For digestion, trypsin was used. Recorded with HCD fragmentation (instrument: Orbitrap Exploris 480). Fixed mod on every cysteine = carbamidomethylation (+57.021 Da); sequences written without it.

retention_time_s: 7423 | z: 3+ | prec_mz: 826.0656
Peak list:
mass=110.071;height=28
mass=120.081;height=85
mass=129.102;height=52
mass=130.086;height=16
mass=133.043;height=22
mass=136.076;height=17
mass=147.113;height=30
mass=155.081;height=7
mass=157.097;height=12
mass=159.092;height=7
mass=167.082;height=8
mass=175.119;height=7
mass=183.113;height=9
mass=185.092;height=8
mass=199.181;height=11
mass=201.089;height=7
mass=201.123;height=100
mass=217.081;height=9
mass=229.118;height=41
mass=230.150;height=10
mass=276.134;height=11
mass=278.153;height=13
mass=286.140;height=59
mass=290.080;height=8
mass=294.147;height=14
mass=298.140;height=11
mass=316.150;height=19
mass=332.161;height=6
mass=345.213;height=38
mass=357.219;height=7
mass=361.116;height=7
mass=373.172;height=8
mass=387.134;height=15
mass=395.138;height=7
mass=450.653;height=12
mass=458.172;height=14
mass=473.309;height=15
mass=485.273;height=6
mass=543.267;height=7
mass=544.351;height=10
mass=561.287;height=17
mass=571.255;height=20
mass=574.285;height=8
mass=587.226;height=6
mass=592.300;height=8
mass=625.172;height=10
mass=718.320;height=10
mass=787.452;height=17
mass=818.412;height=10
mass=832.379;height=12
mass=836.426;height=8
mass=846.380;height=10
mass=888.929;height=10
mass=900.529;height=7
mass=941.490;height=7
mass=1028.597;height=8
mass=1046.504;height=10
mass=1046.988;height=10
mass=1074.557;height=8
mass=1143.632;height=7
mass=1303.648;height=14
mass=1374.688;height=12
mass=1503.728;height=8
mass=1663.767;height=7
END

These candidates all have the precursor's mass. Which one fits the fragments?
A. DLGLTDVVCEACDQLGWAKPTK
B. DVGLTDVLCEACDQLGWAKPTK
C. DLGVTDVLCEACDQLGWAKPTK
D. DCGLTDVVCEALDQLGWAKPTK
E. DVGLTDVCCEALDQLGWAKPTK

The answer is C. b and y ions matched to peaks: 15 for A, 15 for B, 17 for C, 8 for D and 10 for E.

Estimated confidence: very high
Explained peaks:
147.113 → y1
345.213 → y3
473.309 → y4
544.351 → y5
787.452 → y7
900.529 → y8
1028.597 → y9
1143.632 → y10
1303.648 → y11
1374.688 → y12
1503.728 → y13
1663.767 → y14
832.379 → y14(2+)
888.929 → y15(2+)
1046.504 → y18(2+)
229.118 → b2
286.140 → b3
129.102 → y1-H2O
130.086 → y1-NH3
230.150 → y2-H2O
201.123 → a2
157.097 → internal GV
201.089 → internal EA
217.081 → internal TD
290.080 → internal CE
298.140 → internal VTD-H2O
316.150 → internal VTD
361.116 → internal CEA
373.172 → internal GVTD
133.043 → Imm-C(cam)
159.092 → Imm-W